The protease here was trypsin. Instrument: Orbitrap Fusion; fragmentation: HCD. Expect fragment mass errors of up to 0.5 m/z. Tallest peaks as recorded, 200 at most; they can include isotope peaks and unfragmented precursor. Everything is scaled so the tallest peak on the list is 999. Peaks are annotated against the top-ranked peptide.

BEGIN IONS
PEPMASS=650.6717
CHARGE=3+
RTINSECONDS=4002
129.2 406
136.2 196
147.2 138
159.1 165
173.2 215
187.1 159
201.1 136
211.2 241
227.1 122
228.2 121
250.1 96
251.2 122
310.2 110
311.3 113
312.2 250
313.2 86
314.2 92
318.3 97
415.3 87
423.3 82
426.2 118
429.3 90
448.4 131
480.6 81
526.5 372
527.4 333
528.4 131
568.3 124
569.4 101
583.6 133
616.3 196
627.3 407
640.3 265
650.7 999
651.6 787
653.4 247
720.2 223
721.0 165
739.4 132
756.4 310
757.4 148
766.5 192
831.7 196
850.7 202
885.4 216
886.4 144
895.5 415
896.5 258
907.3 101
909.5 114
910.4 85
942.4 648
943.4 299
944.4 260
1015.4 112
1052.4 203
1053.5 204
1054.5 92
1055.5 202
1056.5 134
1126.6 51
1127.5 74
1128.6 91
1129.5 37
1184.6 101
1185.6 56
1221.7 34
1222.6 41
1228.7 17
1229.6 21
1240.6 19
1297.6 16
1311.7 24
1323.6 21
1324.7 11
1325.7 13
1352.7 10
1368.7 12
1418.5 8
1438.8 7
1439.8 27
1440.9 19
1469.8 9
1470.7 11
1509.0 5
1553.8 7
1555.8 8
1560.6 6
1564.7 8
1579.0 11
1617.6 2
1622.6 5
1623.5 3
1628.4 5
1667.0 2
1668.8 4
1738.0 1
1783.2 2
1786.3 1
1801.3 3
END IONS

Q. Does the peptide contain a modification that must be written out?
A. Negative.

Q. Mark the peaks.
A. 211.2 (b2-17), 314.2 (y5^2), 423.3 (y3), 448.4 (b9^2), 627.3 (y5), 653.4 (b7), 756.4 (y6), 757.4 (y6 isotope), 766.5 (b8), 885.4 (y7), 886.4 (y7 isotope), 895.5 (b9), 896.5 (b9 isotope), 942.4 (y8), 943.4 (y8 isotope), 1055.5 (y9), 1056.5 (y9 isotope), 1184.6 (y10), 1185.6 (y10 isotope), 1297.6 (y11), 1323.6 (b13), 1324.7 (b13 isotope), 1368.7 (y12)

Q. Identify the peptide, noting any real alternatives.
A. KVPGVTAIELGEETCTFR
P(correct): 99%

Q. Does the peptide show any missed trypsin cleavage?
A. 1: after K1.

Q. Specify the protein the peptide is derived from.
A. RNA-binding protein FXR2 (Fxr2, Q9WVR4), residues 256 to 273.

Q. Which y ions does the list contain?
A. y3, y5, y6, y7, y8, y9, y10, y11 and y12.

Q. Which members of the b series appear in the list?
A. b7, b8, b9 and b13.